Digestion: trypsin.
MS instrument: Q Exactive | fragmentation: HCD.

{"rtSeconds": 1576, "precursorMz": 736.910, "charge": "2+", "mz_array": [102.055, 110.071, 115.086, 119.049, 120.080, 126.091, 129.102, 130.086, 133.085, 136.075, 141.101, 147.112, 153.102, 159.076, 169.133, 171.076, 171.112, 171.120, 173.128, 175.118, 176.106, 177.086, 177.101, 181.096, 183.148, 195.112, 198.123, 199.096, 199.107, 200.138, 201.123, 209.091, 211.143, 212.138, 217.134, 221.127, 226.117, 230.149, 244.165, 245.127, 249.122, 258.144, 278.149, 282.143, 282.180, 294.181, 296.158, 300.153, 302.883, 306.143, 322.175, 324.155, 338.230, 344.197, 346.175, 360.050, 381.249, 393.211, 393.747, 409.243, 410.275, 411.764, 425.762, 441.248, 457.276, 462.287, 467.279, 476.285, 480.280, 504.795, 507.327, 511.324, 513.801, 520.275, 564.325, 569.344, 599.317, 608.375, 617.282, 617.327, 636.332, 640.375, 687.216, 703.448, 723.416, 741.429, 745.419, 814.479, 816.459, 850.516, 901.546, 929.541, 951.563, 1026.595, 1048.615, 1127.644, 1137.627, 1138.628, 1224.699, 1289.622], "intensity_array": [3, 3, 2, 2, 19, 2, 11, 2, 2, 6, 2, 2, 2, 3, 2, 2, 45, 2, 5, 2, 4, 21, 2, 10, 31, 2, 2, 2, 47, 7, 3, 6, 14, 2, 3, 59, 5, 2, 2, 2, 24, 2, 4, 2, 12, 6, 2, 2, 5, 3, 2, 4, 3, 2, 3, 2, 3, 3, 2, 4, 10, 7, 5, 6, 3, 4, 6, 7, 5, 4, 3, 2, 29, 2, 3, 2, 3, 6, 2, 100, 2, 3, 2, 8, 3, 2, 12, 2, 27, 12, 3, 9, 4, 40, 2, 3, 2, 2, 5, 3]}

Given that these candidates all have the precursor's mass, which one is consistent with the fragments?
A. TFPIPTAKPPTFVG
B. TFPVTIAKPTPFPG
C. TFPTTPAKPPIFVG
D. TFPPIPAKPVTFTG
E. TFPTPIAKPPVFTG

Candidate E: TFPTPIAKPPVFTG.

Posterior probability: 0.99
Assignments: imm F at 120.080, y2-H2O at 159.076, internal PT-CO at 171.112, y2 at 177.086, internal PT-H2O at 181.096, internal PI-CO at 183.148, internal PP at 195.112, internal PT at 199.107, internal AK at 200.138, internal PI at 211.143, internal FP-CO at 217.134, a2 at 221.127, internal FP at 245.127, b2 at 249.122, internal PTP-H2O at 278.149, internal PIA at 282.180, internal PPV at 294.181, internal PTP at 296.158, y3-H2O at 306.143, y3 at 324.155, internal PVF at 344.197, b3 at 346.175, internal PTPI at 409.243, internal PIAK at 410.275, internal PPVF at 441.248, internal PTPIA at 480.280, y10-H2O++ at 504.795, internal PIAKP at 507.327, y10++ at 513.801, y5 at 520.275, y11++ at 564.325, y6-H2O at 599.317, internal PTPIAK at 608.375, y6 at 617.327, y7 at 745.419, y8 at 816.459, y9 at 929.541, y10 at 1026.595, y11 at 1127.644, y12 at 1224.699